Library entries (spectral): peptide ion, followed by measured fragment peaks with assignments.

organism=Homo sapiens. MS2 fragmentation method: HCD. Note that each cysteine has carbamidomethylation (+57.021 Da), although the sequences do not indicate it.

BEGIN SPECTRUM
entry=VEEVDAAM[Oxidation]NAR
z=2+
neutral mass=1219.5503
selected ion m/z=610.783
{110.071, 4.5}
{129.102, 6.7}
{136.076, 5.3}
{147.112, 4.6}
{175.119, 16.2} <y1>
{183.113, 12.8}
{201.123, 100.0} <a2>
{211.107, 5.0} <b2-18>
{229.118, 90.7} <b2>
{231.097, 5.6} <internal EE-28>
{241.081, 7.7} <internal EE-18>
{259.092, 18.6} <internal EE>
{326.134, 6.8}
{340.149, 5.1} <b3-18>
{358.160, 49.4} <b3>
{360.198, 8.1} <y3>
{443.235, 5.7} <y4-64>
{455.177, 6.2}
{502.334, 6.9}
{507.233, 15.5} <y4>
{514.272, 17.3} <y5-64>
{578.270, 21.7} <y5>
{585.309, 37.5} <y6-64>
{649.308, 31.5} <y6>
{700.336, 70.8} <y7-64>
{764.334, 52.0} <y7>
{799.405, 32.7} <y8-64>
{863.403, 22.3} <y8>
{910.434, 8.0}
{928.446, 50.1} <y9-64>
{992.446, 26.4} <y9>
{1057.489, 13.5} <y10-64>
{1121.486, 9.6} <y10>
END SPECTRUM
Confidence in the match: 0.99